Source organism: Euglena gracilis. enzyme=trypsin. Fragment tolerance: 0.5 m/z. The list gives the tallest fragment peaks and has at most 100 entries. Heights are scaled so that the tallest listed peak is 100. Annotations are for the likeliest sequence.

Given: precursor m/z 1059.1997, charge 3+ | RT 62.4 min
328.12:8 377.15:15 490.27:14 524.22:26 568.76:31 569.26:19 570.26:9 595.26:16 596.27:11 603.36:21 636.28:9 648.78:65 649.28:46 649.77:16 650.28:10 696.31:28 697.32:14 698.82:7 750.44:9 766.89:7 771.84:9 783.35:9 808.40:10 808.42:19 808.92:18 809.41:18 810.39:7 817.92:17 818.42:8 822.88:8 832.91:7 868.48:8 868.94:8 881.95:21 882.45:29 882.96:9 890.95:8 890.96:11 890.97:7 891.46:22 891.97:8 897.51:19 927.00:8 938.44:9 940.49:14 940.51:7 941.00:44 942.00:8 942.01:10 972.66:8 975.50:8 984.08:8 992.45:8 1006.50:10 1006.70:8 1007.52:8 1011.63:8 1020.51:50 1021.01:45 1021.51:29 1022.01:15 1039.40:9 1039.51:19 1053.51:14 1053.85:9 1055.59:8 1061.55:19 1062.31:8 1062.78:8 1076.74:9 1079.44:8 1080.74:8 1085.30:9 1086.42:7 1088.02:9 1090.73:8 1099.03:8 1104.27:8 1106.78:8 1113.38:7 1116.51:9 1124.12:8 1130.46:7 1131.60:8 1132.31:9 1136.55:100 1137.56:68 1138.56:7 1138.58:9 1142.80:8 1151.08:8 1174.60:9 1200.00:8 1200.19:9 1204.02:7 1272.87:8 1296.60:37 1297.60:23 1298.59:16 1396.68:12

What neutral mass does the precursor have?
Using (m/z − 1.00728) × 3, the mass is 3174.577 Da.

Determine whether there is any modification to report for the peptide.
Yes. Modification(s): carbamidomethylation on C16.

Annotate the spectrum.
377.15 = y3 +SDR; 524.22 = y4 +F; 595.26 = y5 +A; 696.31 = y6 +T; 809.41 = y7 +I; 938.44 = y8 +E; 1039.51 = y9 +T; 1136.55 = y10 +P; 568.76 = y10 2+; 1296.60 = y11 +C[Carbamidomethyl]; 648.78 = y11 2+; 771.84 = y13 2+ +FV; 822.88 = y14 2+ +T; 490.27 = b4; 603.36 = b5 +L; 750.44 = b6 +F; 897.51 = b7 +F; 766.89 = b12 2+; 817.92 = b13 2+ +T; 891.46 = b14 2+ +F; 941.00 = b15 2+ +V; 1020.51 = b16 2+ +C[Carbamidomethyl]; 808.42 = b13-H2O 2+; 881.95 = b14-H2O 2+; 1011.63 = b16-H2O 2+; 1053.51 = parent-H2O 3+; 697.32 = y6 isotope; 810.39 = y7 isotope; 1137.56 = y10 isotope; 1297.60 = y11 isotope

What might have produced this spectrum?
KYVVLFFYPLDFTFVC[Carbamidomethyl]PTEITAFSDR (99%)

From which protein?
thioredoxin-dependent peroxiredoxin (prx2, W8VVL3), residues 169 to 194.